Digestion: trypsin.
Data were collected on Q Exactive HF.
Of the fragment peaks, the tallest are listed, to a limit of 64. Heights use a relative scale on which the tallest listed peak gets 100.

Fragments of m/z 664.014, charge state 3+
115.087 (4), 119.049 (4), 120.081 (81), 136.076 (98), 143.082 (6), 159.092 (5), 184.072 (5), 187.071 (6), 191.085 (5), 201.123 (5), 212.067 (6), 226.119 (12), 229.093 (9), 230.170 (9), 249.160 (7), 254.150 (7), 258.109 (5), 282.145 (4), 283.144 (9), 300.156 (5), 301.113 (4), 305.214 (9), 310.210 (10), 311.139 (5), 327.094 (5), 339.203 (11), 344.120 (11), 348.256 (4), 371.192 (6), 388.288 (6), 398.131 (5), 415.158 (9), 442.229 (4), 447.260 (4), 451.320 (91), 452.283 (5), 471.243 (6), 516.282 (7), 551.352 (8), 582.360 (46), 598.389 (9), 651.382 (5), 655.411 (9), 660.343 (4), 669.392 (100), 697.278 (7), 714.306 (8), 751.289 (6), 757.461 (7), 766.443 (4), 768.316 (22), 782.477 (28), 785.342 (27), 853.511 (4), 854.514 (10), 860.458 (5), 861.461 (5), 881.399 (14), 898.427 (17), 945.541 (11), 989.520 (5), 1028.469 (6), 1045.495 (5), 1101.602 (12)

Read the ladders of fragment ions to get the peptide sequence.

The precursor at m/z 664.014 with charge 3+ has a neutral mass of 1989.020 Da.

From a start of water plus a proton (19.018), the y ions read from the C-terminal end:
y1 451.320: +432.302 = K(+304.21)
y2 582.360: +131.040 = M
y3 669.392: +87.032 = S
y4 782.477: +113.085 = L/I
y5 945.541: +163.064 = Y
Beyond the last y ion, up to the whole peptide (MH+): 1044.49 = unidentified residues

b series (read from the N-terminus; start 1.007, a proton):
b2 229.093: +228.086 = tentatively M + P, or N + N, order unknown
b3 344.120: +115.027 = D
b4 415.158: +71.038 = A
b ion 714.306: +299.148 = tentatively L/I + W, order unknown
b ion 785.342: +71.036 = A
b ion 898.427: +113.085 = L/I
b ion 1045.495: +147.068 = F

Partial sequence: [228.086]DA[299.148]ALFYLSMK(+304.21). Leu and Ile weigh the same, so both are written L.

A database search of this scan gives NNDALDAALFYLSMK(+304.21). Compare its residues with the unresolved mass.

NN weighs 228.086, for the gap of 228.086.
LDA weighs 299.148, for the gap of 299.148.
Its calculated mass is 1989.020 Da, and the precursor gives 1989.020.

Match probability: 99%
Matched peaks: 115.087 = int AA-CO, 120.081 = immonium F, 136.076 = immonium Y, 143.082 = int AA, 187.071 = int DA, 201.123 = int LS, 212.067 = b2-NH3, 229.093 = b2, 258.109 = int DAA, 283.144 = int FY-CO, 300.156 = int DAL, 301.113 = int NDA, 305.214 = whole tag, 311.139 = int FY, 327.094 = b3-NH3, 344.120 = b3, 371.192 = int ALDA, 398.131 = b4-NH3, 415.158 = b4, 451.320 = y1, 582.360 = y2, 651.382 = y3-H2O, 669.392 = y3, 697.278 = b7-NH3, 714.306 = b7, 768.316 = b8-NH3, 782.477 = y4, 785.342 = b8, 881.399 = b9-NH3, 898.427 = b9, 945.541 = y5, 1028.469 = b10-NH3, 1045.495 = b10